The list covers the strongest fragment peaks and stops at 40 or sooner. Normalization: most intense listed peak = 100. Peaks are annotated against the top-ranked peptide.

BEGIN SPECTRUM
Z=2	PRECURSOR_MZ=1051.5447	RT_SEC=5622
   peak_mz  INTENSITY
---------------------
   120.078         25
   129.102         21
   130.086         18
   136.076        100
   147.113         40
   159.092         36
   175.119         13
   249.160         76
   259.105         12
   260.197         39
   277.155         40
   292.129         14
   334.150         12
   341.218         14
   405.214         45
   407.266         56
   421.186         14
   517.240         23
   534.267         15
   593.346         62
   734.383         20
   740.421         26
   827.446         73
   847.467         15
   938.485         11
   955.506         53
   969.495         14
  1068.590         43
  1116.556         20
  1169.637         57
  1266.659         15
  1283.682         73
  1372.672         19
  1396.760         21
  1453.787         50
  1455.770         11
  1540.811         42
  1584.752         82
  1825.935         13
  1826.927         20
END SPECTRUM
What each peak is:
136.076: imm. Y
1584.752: y12
249.160: a2
405.214: b3
277.155: b2
159.092: imm. W
120.078: imm. F
1116.556: y8
1826.927: y14 isotope
1372.672: y10
969.495: y7
175.119: y1
1825.935: y14
Rank 1: LYQLPDQQFANLYWFR
Certainty: probable
Modified residues: none
Formula: C102H140N24O25
Calculated monoisotopic mass: 2101.0421 Da
Precursor mass error: +15.5 ppm

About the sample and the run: The enzyme used for digestion was trypsin. For these measurements the instrument was Q Exactive.